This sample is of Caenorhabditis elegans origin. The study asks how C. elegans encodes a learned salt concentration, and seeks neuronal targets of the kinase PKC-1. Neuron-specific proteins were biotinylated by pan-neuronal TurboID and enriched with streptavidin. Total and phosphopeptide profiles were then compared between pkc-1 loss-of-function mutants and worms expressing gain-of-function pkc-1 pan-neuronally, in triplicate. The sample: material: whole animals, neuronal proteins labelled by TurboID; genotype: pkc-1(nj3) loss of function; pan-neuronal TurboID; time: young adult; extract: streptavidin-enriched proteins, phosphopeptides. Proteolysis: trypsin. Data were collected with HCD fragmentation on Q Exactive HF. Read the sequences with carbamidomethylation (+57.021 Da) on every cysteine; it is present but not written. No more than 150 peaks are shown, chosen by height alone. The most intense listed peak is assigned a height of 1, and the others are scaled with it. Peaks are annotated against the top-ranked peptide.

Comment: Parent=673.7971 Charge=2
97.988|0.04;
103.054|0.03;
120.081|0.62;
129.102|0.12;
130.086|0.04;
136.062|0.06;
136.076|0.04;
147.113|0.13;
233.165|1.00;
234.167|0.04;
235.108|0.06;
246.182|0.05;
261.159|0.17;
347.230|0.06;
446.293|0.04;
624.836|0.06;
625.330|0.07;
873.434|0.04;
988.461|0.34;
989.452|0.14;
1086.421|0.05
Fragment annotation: 147.11 -> y1, 246.18 -> y2, 347.23 -> y3, 446.29 -> y4, 1086.42 -> y9, 261.16 -> b2, 129.10 -> y1-H2O, 130.09 -> y1-NH3, 873.43 -> y8-H3PO4, 988.46 -> y9-H3PO4, 233.17 -> a2, 120.08 -> imm. F, 234.17 -> a2 isotope
Candidate: FIDDQS[Phospho]DVTVK - near certain, 98%
Molecular formula: C55H88N13O24P; Calculated monoisotopic mass: 1345.5803 Da; Error: -0.5 ppm; Share of listed intensity explained: 85%; Species: Caenorhabditis elegans; Neutral mass: 1345.580 Da; Stretches of unproven order: F1-I2, D3-D7